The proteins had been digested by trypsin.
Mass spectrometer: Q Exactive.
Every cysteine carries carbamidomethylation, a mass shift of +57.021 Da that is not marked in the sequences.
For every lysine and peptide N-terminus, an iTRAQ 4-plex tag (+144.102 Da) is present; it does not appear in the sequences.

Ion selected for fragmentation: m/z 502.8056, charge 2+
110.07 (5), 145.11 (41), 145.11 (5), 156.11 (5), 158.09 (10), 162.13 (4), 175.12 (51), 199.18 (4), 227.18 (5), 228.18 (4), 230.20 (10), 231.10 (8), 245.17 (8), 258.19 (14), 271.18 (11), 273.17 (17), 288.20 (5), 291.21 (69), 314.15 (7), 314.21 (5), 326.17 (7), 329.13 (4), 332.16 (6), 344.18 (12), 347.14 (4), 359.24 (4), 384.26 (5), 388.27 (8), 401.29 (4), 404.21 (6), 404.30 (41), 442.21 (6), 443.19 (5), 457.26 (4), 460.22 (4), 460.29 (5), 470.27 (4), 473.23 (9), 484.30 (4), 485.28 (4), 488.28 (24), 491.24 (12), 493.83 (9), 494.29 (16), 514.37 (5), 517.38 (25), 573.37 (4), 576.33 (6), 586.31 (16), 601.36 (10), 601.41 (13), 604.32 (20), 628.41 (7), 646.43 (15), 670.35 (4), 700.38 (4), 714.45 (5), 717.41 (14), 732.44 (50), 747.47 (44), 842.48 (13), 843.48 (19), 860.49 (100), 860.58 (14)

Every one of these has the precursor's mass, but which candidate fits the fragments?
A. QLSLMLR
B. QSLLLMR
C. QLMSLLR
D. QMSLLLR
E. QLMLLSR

D: QMSLLLR. Matched b and y ions by option: 5 for A, 3 for B, 7 for C, 10 for D and 3 for E.

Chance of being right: 99%
Identified fragments: 145.11: tag ion, 158.09: y1-NH3, 175.12: y1, 245.17: a1, 271.18: y2-NH3, 273.17: b1, 288.20: y2, 314.15: int(MSL-H2O), 314.21: int(SLL), 332.16: int(MSL), 384.26: y3-NH3, 401.29: y3, 404.21: b2, 473.23: b3-H2O, 491.24: b3, 494.29: precursor-NH3++, 514.37: y4, 576.33: a4, 586.31: b4-H2O, 604.32: b4, 700.38: b5-NH3, 717.41: b5, 732.44: y6